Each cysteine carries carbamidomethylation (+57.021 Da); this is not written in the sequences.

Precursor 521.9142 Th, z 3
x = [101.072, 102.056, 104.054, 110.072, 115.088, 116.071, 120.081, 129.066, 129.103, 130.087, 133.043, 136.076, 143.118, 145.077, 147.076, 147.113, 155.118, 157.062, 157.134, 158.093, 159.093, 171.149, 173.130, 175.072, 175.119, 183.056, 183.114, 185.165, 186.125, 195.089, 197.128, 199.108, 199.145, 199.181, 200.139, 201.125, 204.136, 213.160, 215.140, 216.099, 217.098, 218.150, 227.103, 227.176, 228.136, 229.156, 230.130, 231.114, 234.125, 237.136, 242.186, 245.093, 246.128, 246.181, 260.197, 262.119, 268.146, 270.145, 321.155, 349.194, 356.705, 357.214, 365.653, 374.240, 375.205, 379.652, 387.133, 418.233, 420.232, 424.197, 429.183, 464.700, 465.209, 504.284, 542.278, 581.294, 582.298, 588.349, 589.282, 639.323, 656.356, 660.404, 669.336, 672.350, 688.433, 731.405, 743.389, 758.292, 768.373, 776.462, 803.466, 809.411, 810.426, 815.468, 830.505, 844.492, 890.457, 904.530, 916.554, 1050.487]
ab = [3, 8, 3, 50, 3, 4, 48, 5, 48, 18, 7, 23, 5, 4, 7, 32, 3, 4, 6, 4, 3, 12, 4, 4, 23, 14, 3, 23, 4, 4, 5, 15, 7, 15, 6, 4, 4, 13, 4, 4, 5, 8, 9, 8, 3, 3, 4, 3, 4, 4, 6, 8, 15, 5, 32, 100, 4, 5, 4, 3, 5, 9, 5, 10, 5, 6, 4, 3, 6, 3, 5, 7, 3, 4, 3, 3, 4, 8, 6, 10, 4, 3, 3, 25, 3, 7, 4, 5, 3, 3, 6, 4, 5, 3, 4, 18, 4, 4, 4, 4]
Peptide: SSIPECFSHVAMAK
ID confidence: secure
Modifications: only the fixed ones
From protein: Translation initiation factor eIF2B subunit delta (NCU01468, Q7RXW3)
Protein positions: 128-141
Species: Neurospora crassa
Order not shown by the fragments: I3-E5, H9-V10
Peaks accounted for: 147.113 y1+ +K | 218.150 y2+ +A | 349.194 y3+ +M | 420.232 y4+ +A | 656.356 y6+ +HV | 743.389 y7+ +S | 890.457 y8+ +F | 1050.487 y9+ +C | 175.072 b2+ +SS | 129.103 y1-H2O+ | 130.087 y1-NH3+ | 200.139 y2-H2O+ | 201.125 y2-NH3+ | 639.323 y6-NH3+ | 157.062 b2-H2O+ | 270.145 b3-H2O+ | 147.076 a2+ | 387.133 internal-PEC | 758.292 internal-PECFSH | 102.056 imm. E | 104.054 imm. M | 110.072 imm. H | 120.081 imm. F | 133.043 imm. C(cam)

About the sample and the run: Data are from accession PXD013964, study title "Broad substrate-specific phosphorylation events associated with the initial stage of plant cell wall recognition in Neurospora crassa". The sample was prepared from Neurospora crassa. Sample details: strain: FGSC 2489; genotype: wild type; medium: Vogel's salts, pre-grown on 2% sucrose; treatment: D-galacturonic acid + L-rhamnose; dose: 1 mM each; time: 2 minute. Peptides were produced with trypsin as the protease. Instrument of acquisition: Q Exactive.